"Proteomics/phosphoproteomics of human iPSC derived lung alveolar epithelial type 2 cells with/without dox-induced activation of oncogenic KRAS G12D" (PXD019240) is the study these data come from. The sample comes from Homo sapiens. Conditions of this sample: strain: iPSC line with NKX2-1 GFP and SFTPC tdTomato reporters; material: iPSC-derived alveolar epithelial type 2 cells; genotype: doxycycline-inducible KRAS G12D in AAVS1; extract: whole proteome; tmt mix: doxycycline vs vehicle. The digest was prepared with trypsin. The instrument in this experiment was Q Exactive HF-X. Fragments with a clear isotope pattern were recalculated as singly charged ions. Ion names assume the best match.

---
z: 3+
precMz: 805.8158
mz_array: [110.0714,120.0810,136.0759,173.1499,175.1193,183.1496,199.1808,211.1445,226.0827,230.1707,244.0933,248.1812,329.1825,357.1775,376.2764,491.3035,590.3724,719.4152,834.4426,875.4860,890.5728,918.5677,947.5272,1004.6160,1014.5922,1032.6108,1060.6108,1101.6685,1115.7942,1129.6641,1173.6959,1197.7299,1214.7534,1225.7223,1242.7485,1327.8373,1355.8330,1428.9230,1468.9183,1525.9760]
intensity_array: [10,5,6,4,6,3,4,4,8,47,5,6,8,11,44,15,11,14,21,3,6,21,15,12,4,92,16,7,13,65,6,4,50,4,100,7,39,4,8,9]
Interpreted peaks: 183.15: internal PL-CO | 211.14: internal PL | 226.08: internal EN-H2O | 230.17: intact tag | 244.09: internal EN | 376.28: y1 | 491.30: y2 | 590.37: y3 | 719.42: y4 | 834.44: y5 | 890.57: a4 | 918.57: b4 | 947.53: y6 | 1004.62: a5 | 1014.59: b5-H2O | 1032.61: b5 | 1060.61: y7 | 1101.67: a6 | 1129.66: b6 | 1173.70: y8 | 1214.75: a7 | 1225.72: b7-NH3 | 1242.75: b7 | 1327.84: a8 | 1355.83: b8 | 1468.92: b9
Top candidate: [+229.1629]-TK[+229.1629]TENPLILIDEVDK[+229.1629], 99%
Modified residues: a TMT 6/10/11-plex tag on the N-terminus, a TMT 6/10/11-plex tag on K2 and a TMT 6/10/11-plex tag on K15
Molecular formula: C100[13C]12H190N21[15N]3O33
Intensity explained: 87%
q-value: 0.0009
Neutral mass: 2414.426 Da
Order not shown by the fragments: T1-E4